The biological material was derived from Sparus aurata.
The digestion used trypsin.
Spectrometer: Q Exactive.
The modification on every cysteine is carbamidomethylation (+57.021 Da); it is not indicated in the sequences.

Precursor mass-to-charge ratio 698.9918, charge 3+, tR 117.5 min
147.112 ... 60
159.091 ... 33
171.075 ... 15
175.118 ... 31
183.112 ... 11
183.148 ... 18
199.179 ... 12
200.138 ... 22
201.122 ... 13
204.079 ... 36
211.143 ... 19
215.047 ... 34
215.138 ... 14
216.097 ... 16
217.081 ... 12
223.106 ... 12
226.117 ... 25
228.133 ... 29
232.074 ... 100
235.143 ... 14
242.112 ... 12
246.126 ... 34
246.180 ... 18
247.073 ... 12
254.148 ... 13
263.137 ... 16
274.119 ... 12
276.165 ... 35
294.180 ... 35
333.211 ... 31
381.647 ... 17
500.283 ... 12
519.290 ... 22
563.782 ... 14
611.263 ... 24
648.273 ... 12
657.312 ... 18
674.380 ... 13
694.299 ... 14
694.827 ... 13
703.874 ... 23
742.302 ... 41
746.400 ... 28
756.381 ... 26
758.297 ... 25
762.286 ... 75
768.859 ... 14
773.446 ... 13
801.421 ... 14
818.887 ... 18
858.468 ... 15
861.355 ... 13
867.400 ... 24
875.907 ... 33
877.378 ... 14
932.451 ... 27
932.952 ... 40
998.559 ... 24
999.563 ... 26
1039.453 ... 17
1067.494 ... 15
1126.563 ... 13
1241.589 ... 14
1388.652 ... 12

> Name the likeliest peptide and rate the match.
ACINTFFDHQDQVWSVK (confidence 99%)

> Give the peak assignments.
- y1, 147.112
- Imm-W, 159.091
- a2, 204.079
- b2, 232.074
- y2, 246.180
- y3, 333.211
- y4, 519.290
- y9^2, 563.782
- y11^2, 694.827
- y13^2, 818.887
- y14-NH3^2, 867.400
- y14^2, 875.907
- y15^2, 932.451
- y15^2 iso1, 932.952
- y9, 1126.563
- y10, 1241.589
- y11, 1388.652